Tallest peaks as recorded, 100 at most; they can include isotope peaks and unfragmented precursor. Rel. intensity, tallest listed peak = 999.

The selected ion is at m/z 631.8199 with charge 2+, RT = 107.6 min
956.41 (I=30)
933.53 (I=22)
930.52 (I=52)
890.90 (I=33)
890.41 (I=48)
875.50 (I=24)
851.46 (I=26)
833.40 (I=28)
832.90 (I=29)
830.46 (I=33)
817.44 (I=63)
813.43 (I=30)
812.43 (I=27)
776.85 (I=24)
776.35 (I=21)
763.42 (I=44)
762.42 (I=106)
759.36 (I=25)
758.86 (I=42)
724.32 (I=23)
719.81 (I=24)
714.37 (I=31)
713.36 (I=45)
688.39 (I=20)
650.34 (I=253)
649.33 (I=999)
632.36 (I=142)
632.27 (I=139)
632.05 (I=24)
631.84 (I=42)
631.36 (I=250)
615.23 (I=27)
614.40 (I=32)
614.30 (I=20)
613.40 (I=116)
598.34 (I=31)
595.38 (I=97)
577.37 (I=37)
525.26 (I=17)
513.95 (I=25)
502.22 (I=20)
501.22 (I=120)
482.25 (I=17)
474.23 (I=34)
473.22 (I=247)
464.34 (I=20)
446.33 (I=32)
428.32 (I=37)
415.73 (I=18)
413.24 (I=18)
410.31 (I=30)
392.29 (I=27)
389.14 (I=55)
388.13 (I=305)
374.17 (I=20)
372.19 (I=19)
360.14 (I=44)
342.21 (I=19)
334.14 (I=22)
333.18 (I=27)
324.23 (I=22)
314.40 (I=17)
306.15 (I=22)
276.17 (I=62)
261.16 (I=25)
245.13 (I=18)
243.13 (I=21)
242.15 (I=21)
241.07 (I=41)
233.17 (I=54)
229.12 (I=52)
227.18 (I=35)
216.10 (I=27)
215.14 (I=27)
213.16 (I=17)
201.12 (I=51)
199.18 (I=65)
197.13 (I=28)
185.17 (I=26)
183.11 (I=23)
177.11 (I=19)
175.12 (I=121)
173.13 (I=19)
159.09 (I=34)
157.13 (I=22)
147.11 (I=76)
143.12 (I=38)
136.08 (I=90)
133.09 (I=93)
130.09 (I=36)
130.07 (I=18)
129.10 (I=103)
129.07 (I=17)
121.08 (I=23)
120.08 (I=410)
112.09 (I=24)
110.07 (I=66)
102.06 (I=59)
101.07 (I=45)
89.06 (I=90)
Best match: C(+39.99)PFLIPFETR - 0.75; else another sequence or form - 0.25
Precursor neutral mass: 1261.625 Da
Annotated peaks:
175.12 → y1
276.17 → y2
649.33 → y5
762.42 → y6
875.50 → y7
241.07 → b2
388.13 → b3
501.22 → b4
614.30 → b5
360.14 → a3
473.22 → a4
199.18 → internal-LI-CO
227.18 → internal-LI
233.17 → internal-FL-CO
261.16 → internal-FL
324.23 → internal-LIP
374.17 → internal-PFE
102.06 → imm(E)
112.09 → imm(R-NH3)
120.08 → imm(F)
121.08 → imm(F) M+1
389.14 → b3 M+1
474.23 → a4 M+1
502.22 → b4 M+1
650.34 → y5 M+1
763.42 → y6 M+1

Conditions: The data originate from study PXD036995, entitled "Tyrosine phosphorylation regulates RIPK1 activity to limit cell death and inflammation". The sample analysed here came from Homo sapiens. Proteins were cut into peptides with trypsin. For these measurements the instrument was Orbitrap Fusion and fragmentation was done by HCD.